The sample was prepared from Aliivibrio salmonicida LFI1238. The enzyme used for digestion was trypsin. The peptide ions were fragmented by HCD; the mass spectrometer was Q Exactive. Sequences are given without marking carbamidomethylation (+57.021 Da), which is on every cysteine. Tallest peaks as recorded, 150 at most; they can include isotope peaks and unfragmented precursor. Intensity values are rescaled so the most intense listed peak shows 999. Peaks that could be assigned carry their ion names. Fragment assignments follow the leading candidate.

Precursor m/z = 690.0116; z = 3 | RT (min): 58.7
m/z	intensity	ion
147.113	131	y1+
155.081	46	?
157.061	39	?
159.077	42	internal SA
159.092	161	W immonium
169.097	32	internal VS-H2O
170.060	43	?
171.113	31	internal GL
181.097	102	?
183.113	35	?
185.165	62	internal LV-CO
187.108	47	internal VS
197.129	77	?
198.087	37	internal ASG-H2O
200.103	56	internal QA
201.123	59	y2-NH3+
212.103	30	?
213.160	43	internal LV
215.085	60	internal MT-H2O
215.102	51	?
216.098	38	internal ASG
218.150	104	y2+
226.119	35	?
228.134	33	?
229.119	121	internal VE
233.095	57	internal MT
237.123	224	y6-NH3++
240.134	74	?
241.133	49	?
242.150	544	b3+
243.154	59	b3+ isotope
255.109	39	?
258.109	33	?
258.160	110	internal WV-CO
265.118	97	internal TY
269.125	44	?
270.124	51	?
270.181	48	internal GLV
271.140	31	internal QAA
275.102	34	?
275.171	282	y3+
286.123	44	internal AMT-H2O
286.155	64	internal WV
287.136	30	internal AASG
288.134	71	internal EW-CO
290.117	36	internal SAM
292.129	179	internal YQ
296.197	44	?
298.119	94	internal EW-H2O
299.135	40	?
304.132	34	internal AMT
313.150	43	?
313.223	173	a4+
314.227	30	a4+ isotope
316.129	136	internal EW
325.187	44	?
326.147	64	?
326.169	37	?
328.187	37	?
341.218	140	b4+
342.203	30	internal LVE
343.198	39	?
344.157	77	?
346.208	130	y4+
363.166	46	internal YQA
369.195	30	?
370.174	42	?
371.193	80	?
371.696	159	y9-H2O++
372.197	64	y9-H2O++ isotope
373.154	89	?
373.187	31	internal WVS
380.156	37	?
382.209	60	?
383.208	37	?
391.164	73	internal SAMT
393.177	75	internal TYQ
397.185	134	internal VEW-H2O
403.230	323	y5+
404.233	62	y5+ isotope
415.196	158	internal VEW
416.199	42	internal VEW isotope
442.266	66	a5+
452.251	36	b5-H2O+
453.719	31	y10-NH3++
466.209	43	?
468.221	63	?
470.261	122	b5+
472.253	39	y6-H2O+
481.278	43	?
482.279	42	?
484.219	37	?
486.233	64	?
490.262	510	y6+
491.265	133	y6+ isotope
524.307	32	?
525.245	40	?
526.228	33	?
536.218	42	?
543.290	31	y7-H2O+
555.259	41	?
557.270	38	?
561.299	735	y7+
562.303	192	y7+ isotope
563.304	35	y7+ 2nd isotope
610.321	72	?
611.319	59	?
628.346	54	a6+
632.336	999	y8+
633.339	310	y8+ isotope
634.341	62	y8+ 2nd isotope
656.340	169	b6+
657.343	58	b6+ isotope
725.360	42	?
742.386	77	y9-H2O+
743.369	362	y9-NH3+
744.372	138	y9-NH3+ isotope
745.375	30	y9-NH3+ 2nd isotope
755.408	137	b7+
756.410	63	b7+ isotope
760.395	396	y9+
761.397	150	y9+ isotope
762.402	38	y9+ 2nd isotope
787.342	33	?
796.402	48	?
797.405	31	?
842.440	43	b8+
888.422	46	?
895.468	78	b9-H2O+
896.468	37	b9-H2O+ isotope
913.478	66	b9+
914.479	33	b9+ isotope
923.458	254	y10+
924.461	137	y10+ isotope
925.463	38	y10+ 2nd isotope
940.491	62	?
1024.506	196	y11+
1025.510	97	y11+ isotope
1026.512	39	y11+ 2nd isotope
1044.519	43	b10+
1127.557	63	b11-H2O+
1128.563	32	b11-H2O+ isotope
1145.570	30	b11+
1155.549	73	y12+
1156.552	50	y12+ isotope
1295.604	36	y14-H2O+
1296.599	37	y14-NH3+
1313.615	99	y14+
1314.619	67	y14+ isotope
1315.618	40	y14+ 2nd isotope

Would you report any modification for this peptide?
Negative.

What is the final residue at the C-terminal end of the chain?
It is lysine (K).

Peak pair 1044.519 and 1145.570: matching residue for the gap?
A gap of 101.051 fits threonine (T), residue mass 101.048.

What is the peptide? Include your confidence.
1. AGLVEWVSAMTYQAASGAGAK 99%

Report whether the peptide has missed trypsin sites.
None were missed.

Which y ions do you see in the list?
y1, y2, y3, y4, y5, y6, y7, y8, y9, y10, y11, y12 and y14.